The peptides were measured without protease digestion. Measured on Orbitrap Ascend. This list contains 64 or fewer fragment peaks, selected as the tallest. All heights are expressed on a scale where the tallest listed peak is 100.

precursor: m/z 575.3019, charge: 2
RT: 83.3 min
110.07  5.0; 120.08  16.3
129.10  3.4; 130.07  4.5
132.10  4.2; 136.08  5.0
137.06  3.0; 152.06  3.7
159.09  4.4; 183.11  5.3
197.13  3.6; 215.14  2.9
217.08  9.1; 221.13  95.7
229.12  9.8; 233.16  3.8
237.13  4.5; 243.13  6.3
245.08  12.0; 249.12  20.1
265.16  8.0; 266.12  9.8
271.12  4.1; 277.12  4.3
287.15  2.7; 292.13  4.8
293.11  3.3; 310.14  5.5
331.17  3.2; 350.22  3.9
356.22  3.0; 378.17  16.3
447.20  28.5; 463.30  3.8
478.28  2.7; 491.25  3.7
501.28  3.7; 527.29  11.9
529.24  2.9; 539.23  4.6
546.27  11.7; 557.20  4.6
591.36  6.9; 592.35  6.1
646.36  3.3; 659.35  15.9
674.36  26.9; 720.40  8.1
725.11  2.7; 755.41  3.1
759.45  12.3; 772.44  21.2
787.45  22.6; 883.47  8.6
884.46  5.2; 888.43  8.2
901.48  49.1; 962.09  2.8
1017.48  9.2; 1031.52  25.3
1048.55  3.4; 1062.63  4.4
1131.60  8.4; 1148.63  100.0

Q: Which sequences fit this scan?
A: TFEIIVHQY
How sure: 99%

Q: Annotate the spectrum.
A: a2 (221.13), y7 (901.48), y3 (447.20), y8-NH3 (1031.52), y6 (772.44), b2 (249.12), imm(F) (120.08), b3 (378.17), y5 (659.35), y4 (546.27), internal HQ (266.12), y7-H2O (883.47), internal EI (243.13), y2 (310.14), y7-NH3 (884.46), imm(H) (110.07), imm(Y) (136.08), y2-H2O (292.13), internal VH (237.13), internal FE (277.12), internal IVH (350.22), internal IIVH (463.30), b4 (491.25), y8 (1048.55), y2-NH3 (293.11), y6-NH3 (755.41), internal EII (356.22), internal EI-CO (215.14), y4-NH3 (529.24), internal IVHQ (478.28)

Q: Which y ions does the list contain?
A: y2, y3, y4, y5, y6, y7 and y8.

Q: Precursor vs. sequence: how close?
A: That is an error of +2.3 ppm, since the calculated m/z is 575.3006.

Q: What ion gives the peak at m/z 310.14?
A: Identity of m/z 310.14: y2 - the last 2 residues (QY), charge 1+.

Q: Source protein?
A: Interferon-induced GTP-binding protein Mx2 (MX2, P20592), residues 500 to 508.